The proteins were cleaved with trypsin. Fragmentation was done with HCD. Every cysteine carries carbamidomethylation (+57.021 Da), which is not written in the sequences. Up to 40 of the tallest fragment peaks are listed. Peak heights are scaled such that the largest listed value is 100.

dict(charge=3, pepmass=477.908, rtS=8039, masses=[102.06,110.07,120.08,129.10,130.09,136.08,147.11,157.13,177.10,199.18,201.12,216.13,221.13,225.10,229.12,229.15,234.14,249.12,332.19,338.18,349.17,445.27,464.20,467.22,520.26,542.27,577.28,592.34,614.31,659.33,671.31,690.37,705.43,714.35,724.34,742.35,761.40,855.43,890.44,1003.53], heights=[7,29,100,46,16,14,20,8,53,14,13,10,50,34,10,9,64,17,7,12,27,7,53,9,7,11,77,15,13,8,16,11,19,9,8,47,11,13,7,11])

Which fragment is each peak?
mz,ion
102.06,imm E
110.07,imm H
120.08,imm F
129.10,y1-H2O
130.09,y1-NH3
147.11,y1
177.10,a2
201.12,int. LD-CO
216.13,y2-H2O
225.10,int. SH
229.12,int. LD
234.14,y2
338.18,int. SHL
349.17,y3
464.20,y4
467.22,int. SHLE
542.27,b5
577.28,y5
614.31,y11²⁺
671.31,b6
690.37,y6
714.35,a7
724.34,b7-H2O
742.35,b7
761.40,y7
855.43,b8
890.44,y8
1003.53,y9

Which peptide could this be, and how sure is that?
GFSHLEALLDDSK
P(correct): 99%
Next best: nothing close

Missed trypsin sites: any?
No, none.